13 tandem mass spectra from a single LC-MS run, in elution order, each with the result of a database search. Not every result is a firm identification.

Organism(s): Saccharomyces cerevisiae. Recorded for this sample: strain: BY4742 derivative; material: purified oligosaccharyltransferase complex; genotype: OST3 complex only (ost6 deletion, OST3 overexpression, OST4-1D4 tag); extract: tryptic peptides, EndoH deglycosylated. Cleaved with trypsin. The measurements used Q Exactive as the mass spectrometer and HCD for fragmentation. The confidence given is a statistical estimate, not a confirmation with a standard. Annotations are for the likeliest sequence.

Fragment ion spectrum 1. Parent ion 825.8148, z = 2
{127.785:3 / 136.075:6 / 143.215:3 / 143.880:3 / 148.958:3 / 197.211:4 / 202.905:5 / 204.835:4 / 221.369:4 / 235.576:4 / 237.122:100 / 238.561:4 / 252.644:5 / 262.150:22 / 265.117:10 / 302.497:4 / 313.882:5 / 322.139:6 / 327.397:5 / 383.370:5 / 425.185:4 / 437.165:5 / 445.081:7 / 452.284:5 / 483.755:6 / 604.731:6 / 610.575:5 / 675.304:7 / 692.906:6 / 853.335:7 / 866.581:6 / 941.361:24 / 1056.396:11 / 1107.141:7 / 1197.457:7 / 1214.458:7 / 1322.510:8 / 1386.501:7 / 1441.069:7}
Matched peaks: 262.150: y2; 941.361: y8; 1056.396: y9; 1214.458: y11; 1386.501: y13; 265.117: b2; 322.139: b3; 437.165: b4; 675.304: y6-CH4SO; 1322.510: y13-CH4SO; 237.122: a2; 136.075: Imm-Y
Candidate sequences: {"TYGDGTDSDSQM(ox)N(deam)SR": "favoured"}

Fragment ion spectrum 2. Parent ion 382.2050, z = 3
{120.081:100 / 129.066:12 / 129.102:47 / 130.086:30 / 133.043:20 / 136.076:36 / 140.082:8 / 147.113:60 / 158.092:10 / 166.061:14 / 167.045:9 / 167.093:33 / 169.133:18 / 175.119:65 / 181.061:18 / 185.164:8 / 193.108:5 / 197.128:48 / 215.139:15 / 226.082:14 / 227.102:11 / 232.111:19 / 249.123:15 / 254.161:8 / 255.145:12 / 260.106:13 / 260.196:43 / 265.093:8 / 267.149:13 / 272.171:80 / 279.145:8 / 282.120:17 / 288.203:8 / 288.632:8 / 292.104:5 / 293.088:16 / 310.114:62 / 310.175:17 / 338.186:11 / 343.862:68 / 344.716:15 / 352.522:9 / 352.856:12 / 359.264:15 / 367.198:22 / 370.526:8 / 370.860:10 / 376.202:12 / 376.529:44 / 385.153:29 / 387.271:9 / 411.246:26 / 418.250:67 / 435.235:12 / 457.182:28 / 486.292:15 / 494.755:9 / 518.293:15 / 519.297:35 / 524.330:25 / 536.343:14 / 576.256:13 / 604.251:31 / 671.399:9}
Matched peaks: 175.119: y1; 272.171: y2; 344.716: y5++; 418.250: y6++; 343.862: y7+++; 310.114: b2; 457.182: b3; 604.251: b4; 158.092: y1-NH3; 254.161: y2-H2O; 255.145: y2-NH3; 411.246: y3-NH3; 524.330: y4-NH3; 671.399: y5-NH3; 292.104: b2-H2O; 282.120: a2; 576.256: a4; 376.202: precursor-H2O+++; 376.529: precursor-NH3+++; 120.081: Imm-F
Candidate sequences: {"DH(cam)FFIRPR": "outside chance", "(cam)-DHFFIRPR": "outside chance"}
The fragments leave the site open.

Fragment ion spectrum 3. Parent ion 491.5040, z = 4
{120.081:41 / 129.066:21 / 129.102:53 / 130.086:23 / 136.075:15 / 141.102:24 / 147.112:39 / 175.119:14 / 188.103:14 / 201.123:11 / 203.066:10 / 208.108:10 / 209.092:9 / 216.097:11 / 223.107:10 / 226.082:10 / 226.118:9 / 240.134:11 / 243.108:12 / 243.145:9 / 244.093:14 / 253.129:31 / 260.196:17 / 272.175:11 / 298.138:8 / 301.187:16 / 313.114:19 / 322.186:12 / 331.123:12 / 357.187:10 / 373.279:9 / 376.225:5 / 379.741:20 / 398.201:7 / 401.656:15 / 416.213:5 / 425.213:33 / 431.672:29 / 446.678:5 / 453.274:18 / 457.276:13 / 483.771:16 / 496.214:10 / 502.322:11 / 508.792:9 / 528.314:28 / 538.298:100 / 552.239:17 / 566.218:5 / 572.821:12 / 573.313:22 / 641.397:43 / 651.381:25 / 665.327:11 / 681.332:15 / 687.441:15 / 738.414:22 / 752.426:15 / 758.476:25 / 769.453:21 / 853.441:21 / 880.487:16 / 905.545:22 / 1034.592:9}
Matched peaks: 147.112: y1; 260.196: y2; 373.279: y3; 502.322: y4; 687.441: y5; 758.476: y6; 379.741: y6++; 905.545: y7; 453.274: y7++; 1034.592: y8; 243.145: b2; 357.187: b3; 129.102: y1-H2O; 130.086: y1-NH3; 508.792: y8-H2O++; 572.821: y9-H2O++; 573.313: y9-NH3++; 226.118: b2-NH3; 313.114: int. QDS-H2O; 331.123: int. QDS; 120.081: Imm-F
Candidate sequences: {"NKNQDSNQEFAK(cam)ELLK": "favoured"}

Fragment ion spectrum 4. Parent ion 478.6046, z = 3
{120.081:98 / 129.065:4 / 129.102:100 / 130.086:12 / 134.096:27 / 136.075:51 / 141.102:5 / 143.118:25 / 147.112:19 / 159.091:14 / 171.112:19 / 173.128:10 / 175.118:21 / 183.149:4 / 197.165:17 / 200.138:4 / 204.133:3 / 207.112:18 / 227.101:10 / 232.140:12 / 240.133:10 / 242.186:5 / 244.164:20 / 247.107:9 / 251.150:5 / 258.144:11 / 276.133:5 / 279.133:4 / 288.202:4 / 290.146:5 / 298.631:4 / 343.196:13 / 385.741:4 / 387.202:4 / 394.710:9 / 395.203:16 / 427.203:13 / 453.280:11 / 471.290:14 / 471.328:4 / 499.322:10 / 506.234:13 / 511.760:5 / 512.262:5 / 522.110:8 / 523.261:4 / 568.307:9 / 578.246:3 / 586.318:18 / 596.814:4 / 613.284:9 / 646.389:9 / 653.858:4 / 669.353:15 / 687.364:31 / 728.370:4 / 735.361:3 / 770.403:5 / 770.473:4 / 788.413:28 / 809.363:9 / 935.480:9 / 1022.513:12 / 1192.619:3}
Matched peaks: 147.112: y1; 343.196: y3; 471.290: y4; 586.318: y5; 687.364: y6; 788.413: y7; 394.710: y7++; 935.480: y8; 1022.513: y9; 511.760: y9++; 568.307: y10++; 1192.619: y11; 596.814: y11++; 242.186: b2; 499.322: b5; 646.389: b6; 129.102: y1-H2O; 130.086: y1-NH3; 453.280: y4-H2O; 669.353: y6-H2O; 770.403: y7-H2O; 141.102: b3-H2O++; 471.328: a5; 240.133: int. GLS-H2O; 258.144: int. GLS; 120.081: Imm-F; 512.262: y9++ M+1
Candidate sequences: {"KIGLSFTTDKD(-h2o)VK": "probable"}
Explained intensity: 55% | Cleavages seen: 10 of 12 | From protein: Dolichyl-diphosphooligosaccharide--protein glycosyltransferase subunit WBP1 (WBP1, P33767) | Order taken from the database: K1-I2, D11-V12

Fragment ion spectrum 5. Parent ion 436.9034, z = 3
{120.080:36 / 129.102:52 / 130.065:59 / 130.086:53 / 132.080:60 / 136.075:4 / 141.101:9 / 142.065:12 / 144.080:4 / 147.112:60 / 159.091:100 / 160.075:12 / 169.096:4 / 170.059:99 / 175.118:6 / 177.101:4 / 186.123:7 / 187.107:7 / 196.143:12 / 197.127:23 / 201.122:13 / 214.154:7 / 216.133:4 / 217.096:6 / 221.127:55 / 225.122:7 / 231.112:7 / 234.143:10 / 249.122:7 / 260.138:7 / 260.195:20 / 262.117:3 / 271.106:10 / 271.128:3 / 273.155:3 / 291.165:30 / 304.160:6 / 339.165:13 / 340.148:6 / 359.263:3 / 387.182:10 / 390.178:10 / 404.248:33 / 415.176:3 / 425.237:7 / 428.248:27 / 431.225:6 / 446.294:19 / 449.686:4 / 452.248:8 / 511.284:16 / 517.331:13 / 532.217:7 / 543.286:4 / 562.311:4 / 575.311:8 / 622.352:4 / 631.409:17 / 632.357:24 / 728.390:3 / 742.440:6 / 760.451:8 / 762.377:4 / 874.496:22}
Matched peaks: 147.112: y1; 260.195: y2; 359.263: y3; 446.294: y4; 631.409: y5; 760.451: y6; 874.496: y7; 511.284: y8++; 129.102: y1-H2O; 130.086: y1-NH3; 742.440: y6-H2O; 532.217: b4-NH3; 260.138: a2; 431.225: precursor-NH3+++; 120.080: Imm-F; 159.091: Imm-W
Candidate sequences: {"WTFNEK(cam)SVIK": "favoured"}

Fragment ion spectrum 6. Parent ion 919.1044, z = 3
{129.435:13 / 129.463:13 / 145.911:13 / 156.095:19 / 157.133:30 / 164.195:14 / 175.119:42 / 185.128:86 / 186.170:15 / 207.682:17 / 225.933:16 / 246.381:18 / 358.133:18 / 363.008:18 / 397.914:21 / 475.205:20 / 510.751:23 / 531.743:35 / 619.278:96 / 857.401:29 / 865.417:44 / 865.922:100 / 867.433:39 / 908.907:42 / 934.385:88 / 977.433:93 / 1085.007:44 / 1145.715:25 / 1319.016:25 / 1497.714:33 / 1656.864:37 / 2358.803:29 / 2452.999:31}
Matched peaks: 175.119: y1; 619.278: y6; 934.385: y9; 531.743: y10++; 908.907: y16++; 977.433: y17++; 857.401: y23+++; 185.128: b2; 157.133: a2
Candidate sequences: {"IATDSVTIHWENEPVKAEDNGSADR picked at isotope +1": "probable"}
Explained intensity: 46% | Cleavages seen: 7 of 24 | From protein: Uncharacterized protein YEL043W (YEL043W, P32618) | Order taken from the database: I1-A2, T3-I8, W10-V15, A17-D19, N20-D24

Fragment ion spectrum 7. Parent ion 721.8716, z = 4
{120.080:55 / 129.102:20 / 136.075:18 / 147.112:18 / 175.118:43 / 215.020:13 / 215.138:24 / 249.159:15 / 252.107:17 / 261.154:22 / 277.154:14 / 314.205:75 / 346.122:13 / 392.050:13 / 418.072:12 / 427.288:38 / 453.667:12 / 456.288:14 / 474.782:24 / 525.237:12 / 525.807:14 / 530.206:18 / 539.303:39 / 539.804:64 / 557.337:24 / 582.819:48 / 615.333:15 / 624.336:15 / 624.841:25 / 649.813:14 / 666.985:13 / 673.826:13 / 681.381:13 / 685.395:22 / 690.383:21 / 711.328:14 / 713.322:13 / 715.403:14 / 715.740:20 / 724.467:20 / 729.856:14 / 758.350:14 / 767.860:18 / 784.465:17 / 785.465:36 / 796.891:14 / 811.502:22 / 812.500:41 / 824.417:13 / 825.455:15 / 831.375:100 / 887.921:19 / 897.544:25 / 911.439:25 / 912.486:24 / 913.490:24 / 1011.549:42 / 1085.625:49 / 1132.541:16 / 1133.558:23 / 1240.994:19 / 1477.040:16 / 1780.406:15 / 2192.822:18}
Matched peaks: 147.112: y1; 261.154: y2; 825.455: y7; 912.486: y8; 1011.549: y9; 252.107: b2; 1132.541: b9; 831.375: b14++; 887.921: b15++; 129.102: y1-H2O; 649.813: b11-H2O++; 758.350: b13-NH3++; 346.122: int. SEE; 530.206: int. PSSEE; 120.080: Imm-F; 136.075: Imm-Y; 913.490: y8 M+1
Candidate sequences: {"GH(cam)VIRDYFSPSSEELVVSSNHLLNK": "uncertain"}

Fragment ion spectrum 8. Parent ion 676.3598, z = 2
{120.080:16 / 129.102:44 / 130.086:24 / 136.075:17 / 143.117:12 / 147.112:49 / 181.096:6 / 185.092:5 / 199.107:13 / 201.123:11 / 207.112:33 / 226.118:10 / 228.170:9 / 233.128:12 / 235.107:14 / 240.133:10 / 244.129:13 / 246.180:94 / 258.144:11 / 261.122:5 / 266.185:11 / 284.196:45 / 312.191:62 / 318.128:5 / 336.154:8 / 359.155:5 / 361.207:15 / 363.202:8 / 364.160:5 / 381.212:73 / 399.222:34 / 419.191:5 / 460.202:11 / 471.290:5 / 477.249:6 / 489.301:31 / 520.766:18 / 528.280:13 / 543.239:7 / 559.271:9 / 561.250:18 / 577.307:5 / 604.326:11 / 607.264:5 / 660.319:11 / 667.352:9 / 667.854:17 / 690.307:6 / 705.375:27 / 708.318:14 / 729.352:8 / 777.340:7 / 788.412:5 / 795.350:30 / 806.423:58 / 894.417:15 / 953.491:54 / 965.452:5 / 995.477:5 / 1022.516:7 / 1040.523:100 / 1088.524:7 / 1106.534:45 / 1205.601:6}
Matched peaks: 147.112: y1; 246.180: y2; 361.207: y3; 489.301: y4; 604.326: y5; 705.375: y6; 806.423: y7; 953.491: y8; 477.249: y8++; 1040.523: y9; 520.766: y9++; 577.307: y10++; 199.107: b2; 312.191: b3; 399.222: b4; 1106.534: b10; 1205.601: b11; 129.102: y1-H2O; 130.086: y1-NH3; 228.170: y2-H2O; 471.290: y4-H2O; 788.412: y7-H2O; 1022.516: y9-H2O; 181.096: b2-H2O; 381.212: b4-H2O; 528.280: b5-H2O; 1088.524: b10-H2O; 284.196: a3; 667.352: precursor-H2O++; 201.123: int. LS; 207.112: int. SF-CO; 235.107: int. SF; 240.133: int. GLS-H2O; 244.129: int. DK; 258.144: int. GLS; 318.128: int. TTD; 336.154: int. SFT; 359.155: int. DKD; 460.202: int. TDKD; 120.080: Imm-F
Candidate sequences: {"(fo)-IGLSFTTDKDVK": "probable"}
Explained intensity: 80% | Cleavages seen: 10 of 11 | From protein: Dolichyl-diphosphooligosaccharide--protein glycosyltransferase subunit WBP1 (WBP1, P33767) | Order taken from the database: I1-G2

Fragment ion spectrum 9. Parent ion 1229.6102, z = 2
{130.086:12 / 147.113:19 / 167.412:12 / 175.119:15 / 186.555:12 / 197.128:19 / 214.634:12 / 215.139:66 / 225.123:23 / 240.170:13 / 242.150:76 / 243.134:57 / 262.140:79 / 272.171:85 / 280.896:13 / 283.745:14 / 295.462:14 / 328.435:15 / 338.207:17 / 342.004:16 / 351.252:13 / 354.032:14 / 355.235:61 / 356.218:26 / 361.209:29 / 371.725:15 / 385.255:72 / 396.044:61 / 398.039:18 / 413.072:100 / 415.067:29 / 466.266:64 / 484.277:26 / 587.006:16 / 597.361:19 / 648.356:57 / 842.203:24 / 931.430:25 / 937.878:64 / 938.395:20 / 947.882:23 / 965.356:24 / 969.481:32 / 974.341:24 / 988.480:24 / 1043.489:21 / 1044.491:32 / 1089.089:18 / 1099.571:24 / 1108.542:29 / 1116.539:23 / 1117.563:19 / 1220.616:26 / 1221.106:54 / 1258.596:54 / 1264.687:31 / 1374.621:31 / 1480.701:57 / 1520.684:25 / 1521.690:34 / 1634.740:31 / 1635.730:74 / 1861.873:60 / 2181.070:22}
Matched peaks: 147.113: y1; 262.140: y2; 361.209: y3; 648.356: y6; 1044.491: y9; 1258.596: y11; 1520.684: y13; 1634.740: y14; 1861.873: y16; 931.430: y16++; 1108.542: y19++; 243.134: b2; 356.218: b3; 484.277: b4; 597.361: b5; 130.086: y1-NH3; 1043.489: y18-NH3++; 225.123: b2-H2O; 338.207: b3-H2O; 466.266: b4-H2O; 215.139: a2; 1221.106: precursor-NH3++; 355.235: int. ILQ; 1521.690: y13 M+1
Candidate sequences: {"EILQLNLNFDVDH(cam)SDSSLVDK": "uncertain", "EILQLNLNFDVDHSD(cam)SSLVDK": "outside chance"}
The fragments leave the site open.

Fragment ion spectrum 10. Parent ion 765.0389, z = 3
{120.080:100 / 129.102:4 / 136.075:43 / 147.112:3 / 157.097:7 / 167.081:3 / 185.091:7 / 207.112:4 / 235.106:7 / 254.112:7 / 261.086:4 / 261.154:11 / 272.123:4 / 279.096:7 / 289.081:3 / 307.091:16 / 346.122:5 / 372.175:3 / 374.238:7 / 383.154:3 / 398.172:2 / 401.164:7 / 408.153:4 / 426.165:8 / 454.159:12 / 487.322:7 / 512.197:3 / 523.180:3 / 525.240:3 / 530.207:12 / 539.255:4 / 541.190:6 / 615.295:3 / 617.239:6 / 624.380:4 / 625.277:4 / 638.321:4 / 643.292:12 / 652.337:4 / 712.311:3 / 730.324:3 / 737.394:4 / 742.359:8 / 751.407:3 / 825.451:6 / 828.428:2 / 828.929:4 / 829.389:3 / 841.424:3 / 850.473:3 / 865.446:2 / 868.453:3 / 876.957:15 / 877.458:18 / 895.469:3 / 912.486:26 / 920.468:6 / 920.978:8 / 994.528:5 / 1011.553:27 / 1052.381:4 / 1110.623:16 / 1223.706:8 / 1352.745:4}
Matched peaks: 147.112: y1; 261.154: y2; 374.238: y3; 487.322: y4; 624.380: y5; 825.451: y7; 912.486: y8; 1011.553: y9; 1110.623: y10; 1223.706: y11; 1352.745: y12; 828.428: y15++; 876.957: y16++; 920.468: y17++; 307.091: b2; 454.159: b3; 541.190: b4; 129.102: y1-H2O; 994.528: y9-NH3; 289.081: b2-H2O; 523.180: b4-H2O; 1052.381: b9-H2O; 279.096: a2; 426.165: a3; 157.097: int. SP-CO; 167.081: int. SP-H2O; 185.091: int. SP; 207.112: int. FS-CO; 235.106: int. FS; 254.112: int. SPS-H2O; 272.123: int. SPS; 346.122: int. SEE; 372.175: int. EEL; 398.172: int. YFS; 401.164: int. PSSE; 530.207: int. PSSEE; 643.292: int. PSSEEL; 120.080: Imm-F; 136.075: Imm-Y; 828.929: y15++ M+1; 877.458: y16++ M+1; 920.978: y17++ M+1
Candidate sequences: {"(fo)-DYFSPSSEELVVSSNHLLNK": "probable"}
Explained intensity: 85% | Cleavages seen: 15 of 19 | From protein: Dolichyl-diphosphooligosaccharide--protein glycosyltransferase subunit WBP1 (WBP1, P33767) | Order taken from the database: D1-Y2, S6-E8, S14-N15

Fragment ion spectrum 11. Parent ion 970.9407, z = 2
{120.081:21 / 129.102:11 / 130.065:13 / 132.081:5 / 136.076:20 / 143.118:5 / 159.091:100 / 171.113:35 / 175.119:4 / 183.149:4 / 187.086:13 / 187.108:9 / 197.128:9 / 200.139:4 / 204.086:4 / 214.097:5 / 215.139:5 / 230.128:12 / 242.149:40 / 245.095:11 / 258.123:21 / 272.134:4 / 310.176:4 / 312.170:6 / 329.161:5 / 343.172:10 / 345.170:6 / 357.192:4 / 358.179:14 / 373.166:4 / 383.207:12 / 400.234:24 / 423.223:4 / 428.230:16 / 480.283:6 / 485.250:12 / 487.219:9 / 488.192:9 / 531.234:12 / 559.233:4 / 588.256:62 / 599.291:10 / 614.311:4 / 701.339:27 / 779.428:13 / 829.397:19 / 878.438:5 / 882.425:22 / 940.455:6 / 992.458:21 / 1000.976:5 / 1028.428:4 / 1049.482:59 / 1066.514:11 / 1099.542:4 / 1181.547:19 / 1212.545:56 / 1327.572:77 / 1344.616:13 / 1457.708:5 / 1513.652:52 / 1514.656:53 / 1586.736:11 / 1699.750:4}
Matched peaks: 175.119: y1; 272.134: y2; 343.172: y3; 531.234: y5; 588.256: y6; 701.339: y7; 829.397: y8; 992.458: y9; 1049.482: y10; 1212.545: y11; 1327.572: y12; 1513.652: y13; 171.113: b2; 242.149: b3; 428.230: b4; 614.311: b5; 143.118: a2; 400.234: a4; 230.128: int. AW-CO; 258.123: int. AW; 329.161: int. AAW; 345.170: int. WW-CO; 373.166: int. WW; 488.192: int. WWD; 559.233: int. AWWD; 136.076: Imm-Y; 159.091: Imm-W; 1514.656: y13 M+1
Candidate sequences: {"VAAWWDYGYQIGGMAD(-h2o)R": "probable"}
Explained intensity: 71% | Cleavages seen: 14 of 16 | From protein: Dolichyl-diphosphooligosaccharide--protein glycosyltransferase subunit STT3 (STT3, P39007) | Order taken from the database: V1-A2, G13-M14

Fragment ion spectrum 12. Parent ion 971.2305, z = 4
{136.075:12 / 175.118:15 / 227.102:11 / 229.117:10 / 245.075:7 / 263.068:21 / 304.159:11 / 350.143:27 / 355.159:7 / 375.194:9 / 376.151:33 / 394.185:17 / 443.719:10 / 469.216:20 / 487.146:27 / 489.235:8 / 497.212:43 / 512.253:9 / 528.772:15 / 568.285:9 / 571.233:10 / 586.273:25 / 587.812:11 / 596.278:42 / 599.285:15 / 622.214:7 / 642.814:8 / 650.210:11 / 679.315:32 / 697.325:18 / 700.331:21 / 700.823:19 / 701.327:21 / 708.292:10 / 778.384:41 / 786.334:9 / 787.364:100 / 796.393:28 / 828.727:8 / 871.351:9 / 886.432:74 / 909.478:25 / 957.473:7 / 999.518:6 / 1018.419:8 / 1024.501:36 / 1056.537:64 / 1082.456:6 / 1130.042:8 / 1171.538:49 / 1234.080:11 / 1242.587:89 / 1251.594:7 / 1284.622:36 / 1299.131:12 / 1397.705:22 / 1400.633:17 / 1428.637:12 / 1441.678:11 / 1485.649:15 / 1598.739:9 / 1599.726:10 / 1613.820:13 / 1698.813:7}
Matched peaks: 175.118: y1; 304.159: y2; 375.194: y3; 512.253: y4; 599.285: y5; 700.331: y6; 787.364: y7; 394.185: y7++; 886.432: y8; 443.719: y8++; 999.518: y9; 1056.537: y10; 528.772: y10++; 1613.820: y15; 957.473: y17++; 1242.587: y23++; 828.727: y23+++; 1299.131: y24++; 1234.080: y23-NH3++; 350.143: b3-NH3; 497.212: b4-NH3; 596.278: b5-NH3; 697.325: b6-NH3; 796.393: b7-NH3; 909.478: b8-NH3; 1024.501: b9-NH3; 227.102: int. PE; 229.117: int. LD; 355.159: int. PEGA; 571.233: int. PEGATD; 136.075: Imm-Y
Candidate sequences: {"QTHFVTVLDMLLPEGATDHYFTD(-h2o)LVGLVSTSHAER": "outside chance", "QTHFVTVLDMLLPEGATDHYFT(-h2o)DLVGLVSTSHAER": "outside chance"}
The fragments leave the site open.

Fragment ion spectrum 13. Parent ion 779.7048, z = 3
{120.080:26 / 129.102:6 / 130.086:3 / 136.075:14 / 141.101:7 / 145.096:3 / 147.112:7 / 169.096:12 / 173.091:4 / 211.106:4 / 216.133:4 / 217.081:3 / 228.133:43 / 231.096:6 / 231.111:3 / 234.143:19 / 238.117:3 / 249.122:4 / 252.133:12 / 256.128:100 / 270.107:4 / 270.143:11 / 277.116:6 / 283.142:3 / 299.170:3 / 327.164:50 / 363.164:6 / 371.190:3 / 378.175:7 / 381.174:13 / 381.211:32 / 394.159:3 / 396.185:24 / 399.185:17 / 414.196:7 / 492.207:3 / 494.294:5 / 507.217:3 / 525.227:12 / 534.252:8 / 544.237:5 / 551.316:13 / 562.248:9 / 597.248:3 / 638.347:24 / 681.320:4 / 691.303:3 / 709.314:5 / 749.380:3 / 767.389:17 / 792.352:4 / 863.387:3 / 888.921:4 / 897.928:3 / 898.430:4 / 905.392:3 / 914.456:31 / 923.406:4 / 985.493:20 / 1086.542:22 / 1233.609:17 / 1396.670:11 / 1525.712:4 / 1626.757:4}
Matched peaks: 147.112: y1; 234.143: y2; 381.211: y3; 494.294: y4; 551.316: y5; 638.347: y6; 767.389: y7; 914.456: y8; 985.493: y9; 1086.542: y10; 1233.609: y11; 1396.670: y12; 1525.712: y13; 1626.757: y14; 897.928: y16++; 256.128: b2; 327.164: b3; 414.196: b4; 129.102: y1-H2O; 130.086: y1-NH3; 216.133: y2-H2O; 749.380: y7-H2O; 888.921: y16-H2O++; 238.117: b2-H2O; 396.185: b4-H2O; 525.227: b5-H2O; 923.406: b9-H2O; 228.133: a2; 299.170: a3; 141.101: int. PA-CO; 145.096: int. AT-CO; 169.096: int. PA; 173.091: int. AT; 217.081: int. SE; 231.096: int. TE; 231.111: int. FT-H2O; 249.122: int. FT; 252.133: int. PAT-H2O; 270.143: int. PAT; 277.116: int. FE; 394.159: int. TEY; 399.185: int. EPAT; 562.248: int. PATEY; 709.314: int. PATEYF; 120.080: Imm-F; 136.075: Imm-Y; 898.430: y16++ M+1
Candidate sequences: {"(fo)-NIASEPATEYFTAFESGIFSK": "favoured", "NIAS(fo)EPATEYFTAFESGIFSK": "outside chance"}
The fragments leave the site open.
From protein: Dolichyl-diphosphooligosaccharide--protein glycosyltransferase subunit 1 (OST1, P41543)